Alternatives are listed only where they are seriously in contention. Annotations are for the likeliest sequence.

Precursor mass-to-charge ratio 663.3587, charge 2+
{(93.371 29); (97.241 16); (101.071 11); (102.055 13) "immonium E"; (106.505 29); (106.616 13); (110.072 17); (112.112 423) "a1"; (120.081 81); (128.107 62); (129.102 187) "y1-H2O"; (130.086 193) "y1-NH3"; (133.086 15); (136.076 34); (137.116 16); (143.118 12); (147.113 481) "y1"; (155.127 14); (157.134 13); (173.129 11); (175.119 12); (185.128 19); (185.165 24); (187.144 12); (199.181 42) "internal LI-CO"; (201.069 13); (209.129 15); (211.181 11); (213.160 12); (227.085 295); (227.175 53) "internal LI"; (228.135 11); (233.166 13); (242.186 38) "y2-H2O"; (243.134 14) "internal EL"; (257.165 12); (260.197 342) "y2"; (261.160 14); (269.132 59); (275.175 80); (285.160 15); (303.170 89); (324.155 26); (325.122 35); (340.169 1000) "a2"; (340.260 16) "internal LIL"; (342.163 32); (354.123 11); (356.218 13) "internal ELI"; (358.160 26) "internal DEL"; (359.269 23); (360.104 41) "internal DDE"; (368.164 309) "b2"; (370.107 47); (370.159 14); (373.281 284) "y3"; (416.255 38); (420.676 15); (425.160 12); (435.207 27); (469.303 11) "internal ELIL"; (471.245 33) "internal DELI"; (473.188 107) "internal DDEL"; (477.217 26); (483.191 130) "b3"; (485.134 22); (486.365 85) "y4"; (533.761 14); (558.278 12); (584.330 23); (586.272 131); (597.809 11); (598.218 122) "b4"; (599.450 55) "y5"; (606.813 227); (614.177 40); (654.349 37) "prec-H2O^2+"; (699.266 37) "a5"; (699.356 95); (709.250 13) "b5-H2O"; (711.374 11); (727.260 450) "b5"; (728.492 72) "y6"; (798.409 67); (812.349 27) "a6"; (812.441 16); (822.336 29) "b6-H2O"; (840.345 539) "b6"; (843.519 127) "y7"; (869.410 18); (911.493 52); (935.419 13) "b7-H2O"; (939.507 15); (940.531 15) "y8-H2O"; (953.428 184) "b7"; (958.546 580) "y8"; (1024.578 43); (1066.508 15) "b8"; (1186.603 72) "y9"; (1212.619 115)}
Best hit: (+26.02)-IC(+125.05)DDELILIK (probable, 90%)
PTMs: an acetaldehyde adduct on the N-terminus and N-ethylmaleimide on C2
Monoisotopic mass: 1324.6948 Da
Error: +6.0 ppm
Share of listed intensity explained: 73%
Bond coverage: 9 of 9
Taxon: Drosophila melanogaster
Measured neutral mass: 1324.703 Da
Stretches of unproven order: none

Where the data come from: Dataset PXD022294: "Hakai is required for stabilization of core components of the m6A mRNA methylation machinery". Derived from Drosophila melanogaster. Sample details: strain: S2R+; material: cells; silac mix: Hakai knockdown (heavy) vs lacZ control knockdown (light), forward. The peptides come from proteins digested with trypsin. Acquisition: HCD on Q Exactive Plus.